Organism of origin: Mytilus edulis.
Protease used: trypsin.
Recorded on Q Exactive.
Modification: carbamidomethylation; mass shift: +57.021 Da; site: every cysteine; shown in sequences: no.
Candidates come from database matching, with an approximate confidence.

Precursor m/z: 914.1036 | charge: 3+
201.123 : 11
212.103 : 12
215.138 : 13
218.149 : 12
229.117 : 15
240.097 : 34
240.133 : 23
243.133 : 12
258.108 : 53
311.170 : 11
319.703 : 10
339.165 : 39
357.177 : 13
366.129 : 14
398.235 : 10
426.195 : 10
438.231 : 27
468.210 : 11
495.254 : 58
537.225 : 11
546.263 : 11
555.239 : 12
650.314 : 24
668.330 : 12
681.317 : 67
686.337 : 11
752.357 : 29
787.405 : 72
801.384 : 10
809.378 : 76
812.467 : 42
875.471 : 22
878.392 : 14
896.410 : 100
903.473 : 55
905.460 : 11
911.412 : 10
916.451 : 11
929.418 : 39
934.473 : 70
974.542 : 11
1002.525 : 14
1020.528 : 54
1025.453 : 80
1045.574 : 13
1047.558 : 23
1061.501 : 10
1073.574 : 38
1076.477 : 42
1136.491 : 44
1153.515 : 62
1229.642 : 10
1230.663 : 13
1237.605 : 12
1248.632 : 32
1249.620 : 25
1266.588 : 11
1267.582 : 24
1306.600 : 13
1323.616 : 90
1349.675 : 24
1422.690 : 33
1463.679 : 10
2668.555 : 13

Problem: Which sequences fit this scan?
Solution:
1. EQVESLGGEFLEVGIQESGAGEGGYAK - 99%

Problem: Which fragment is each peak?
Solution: 201.123 y2-NH3, 215.138 int(LE-CO), 218.149 y2, 229.117 int(VE), 240.097 b2-H2O, 243.133 int(LE), 258.108 b2, 339.165 b3-H2O, 357.177 b3, 438.231 y4, 468.210 b4-H2O, 495.254 y5, 555.239 b5-H2O, 668.330 b6-H2O, 681.317 y7, 686.337 b6, 752.357 y8, 809.378 y9, 878.392 y10-H2O, 896.410 y10, 911.412 b9-H2O, 929.418 b9, 1025.453 y11, 1076.477 b10, 1136.491 y12-NH3, 1153.515 y12, 1266.588 y13, 1306.600 y14-NH3, 1323.616 y14, 1422.690 y15

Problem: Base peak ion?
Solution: The identity of the m/z 896.410 peak is y10: the last 10 residues (SGAGEGGYAK), charge 1+.

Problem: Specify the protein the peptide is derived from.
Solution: proton-translocating NAD(P)(+) transhydrogenase (MEDL_67660, A0A8S3VMN0), residues 253 to 279.

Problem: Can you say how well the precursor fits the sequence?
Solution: With a calculated m/z of 914.1031, the error comes to +0.5 ppm.

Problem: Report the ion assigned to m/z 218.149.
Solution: Peak m/z 218.149 -> y2: the last 2 residues (AK), charge 1+.